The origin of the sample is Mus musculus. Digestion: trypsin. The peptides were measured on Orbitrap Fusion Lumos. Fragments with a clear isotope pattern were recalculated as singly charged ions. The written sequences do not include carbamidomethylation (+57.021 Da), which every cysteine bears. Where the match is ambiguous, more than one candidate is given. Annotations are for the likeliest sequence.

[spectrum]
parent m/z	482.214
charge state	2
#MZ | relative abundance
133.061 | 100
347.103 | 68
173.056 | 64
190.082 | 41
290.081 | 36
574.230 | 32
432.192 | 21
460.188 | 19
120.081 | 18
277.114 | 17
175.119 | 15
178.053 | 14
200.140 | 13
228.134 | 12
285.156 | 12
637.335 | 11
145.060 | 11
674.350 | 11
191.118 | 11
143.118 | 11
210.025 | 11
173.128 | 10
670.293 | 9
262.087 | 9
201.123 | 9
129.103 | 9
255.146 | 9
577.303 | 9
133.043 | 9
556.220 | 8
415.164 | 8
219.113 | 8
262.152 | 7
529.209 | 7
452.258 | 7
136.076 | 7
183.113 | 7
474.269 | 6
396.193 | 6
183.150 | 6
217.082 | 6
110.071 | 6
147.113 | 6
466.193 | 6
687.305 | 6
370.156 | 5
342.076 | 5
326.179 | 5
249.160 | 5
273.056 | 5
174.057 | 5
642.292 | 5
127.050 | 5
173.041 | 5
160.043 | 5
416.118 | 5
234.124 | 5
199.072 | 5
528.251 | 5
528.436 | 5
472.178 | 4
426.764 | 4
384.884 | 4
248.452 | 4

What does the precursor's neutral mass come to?
The calculation (m/z − 1.00728) × 2 returns 962.413 Da.

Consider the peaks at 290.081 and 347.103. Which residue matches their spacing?
Gap 57.022: glycine (G), residue mass 57.021.

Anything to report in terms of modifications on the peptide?
None to report.

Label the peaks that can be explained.
133.061 y(1); 190.082 y(2); 277.114 y(3); 674.350 y(7); 290.081 b(2); 347.103 b(3); 460.188 b(4); 574.230 b(5); 173.056 y(2)-NH3; 556.220 b(5)-H2O; 670.293 b(6)-NH3; 133.043 a(1); 262.087 a(2); 432.192 a(4); 127.050 int SG-H2O; 145.060 int SG; 173.128 int IS-CO; 183.113 int IS-H2O; 200.140 int IN-CO; 201.123 int IS; 228.134 int IN; 285.156 int GIN; 174.057 y(2)-NH3+i

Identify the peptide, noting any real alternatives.
CEGINISGN
Confidence: 99%

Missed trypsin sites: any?
Count: 0.

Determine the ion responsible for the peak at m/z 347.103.
m/z 347.103 is due to b(3), that is, the first 3 residues (CEG), charge 1+.

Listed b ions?
b2, b3, b4 and b5.

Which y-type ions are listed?
y1, y2, y3 and y7.